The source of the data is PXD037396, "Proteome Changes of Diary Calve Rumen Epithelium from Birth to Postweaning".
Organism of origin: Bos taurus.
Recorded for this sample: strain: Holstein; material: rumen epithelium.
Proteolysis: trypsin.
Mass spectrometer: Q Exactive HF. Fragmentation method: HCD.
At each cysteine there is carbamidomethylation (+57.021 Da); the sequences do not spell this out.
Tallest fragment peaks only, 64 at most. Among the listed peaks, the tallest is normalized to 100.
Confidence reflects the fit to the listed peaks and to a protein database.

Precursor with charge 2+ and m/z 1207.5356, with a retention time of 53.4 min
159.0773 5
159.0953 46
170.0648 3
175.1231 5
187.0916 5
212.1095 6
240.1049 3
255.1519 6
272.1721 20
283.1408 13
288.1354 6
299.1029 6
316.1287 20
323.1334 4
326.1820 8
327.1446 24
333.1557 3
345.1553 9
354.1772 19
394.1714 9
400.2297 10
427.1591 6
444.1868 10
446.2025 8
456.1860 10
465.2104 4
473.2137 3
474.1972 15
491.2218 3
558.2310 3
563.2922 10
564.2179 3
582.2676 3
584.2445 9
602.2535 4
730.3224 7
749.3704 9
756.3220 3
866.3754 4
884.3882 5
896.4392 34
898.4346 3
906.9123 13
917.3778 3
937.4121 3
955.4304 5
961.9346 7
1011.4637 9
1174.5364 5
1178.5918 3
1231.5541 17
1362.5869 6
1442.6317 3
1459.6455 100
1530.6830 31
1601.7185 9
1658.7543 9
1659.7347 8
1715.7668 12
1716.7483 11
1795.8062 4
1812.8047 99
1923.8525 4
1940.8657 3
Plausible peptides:
1) GTWEQPGGAAPMGYDFWYQPR	very high
Modified residues: none | Error: -0.8 ppm | Explained intensity: 79% | From protein: Methanethiol oxidase (SELENBP1, Q2KJ32) | Protein positions: 175-195 | Taxon: Bos taurus | Precursor neutral mass: 2413.057 Da
What each peak is: 1459.6455: y11; 1812.8047: y16; 896.4392: y6; 1530.6830: y12; 327.1446: b3-H2O; 272.1721: y2; 316.1287: WE internal; 354.1772: PGGAA internal; 1231.5541: y9; 474.1972: b4; 283.1408: QPG internal; 906.9123: y16²⁺; 1715.7668: y15; 563.2922: y4; 400.2297: y3; 444.1868: WEQ internal; 456.1860: b4-H2O; 749.3704: y5; 1601.7185: y13; 1011.4637: y7; 345.1553: b3; 584.2445: b5-H2O; 1658.7543: y14; 446.2025: a4; 961.9346: y17-H2O²⁺; 730.3224: y11²⁺; 288.1354: TW internal; 1362.5869: y10; 955.4304: b10; 1174.5364: y8; 884.3882: b9; 159.0773: b2; 1923.8525: y17-NH3; 602.2535: b5; 1795.8062: y16-NH3; 866.3754: b9-H2O; 1442.6317: y11-NH3; 1940.8657: y17; 937.4121: b10-H2O; 756.3220: b7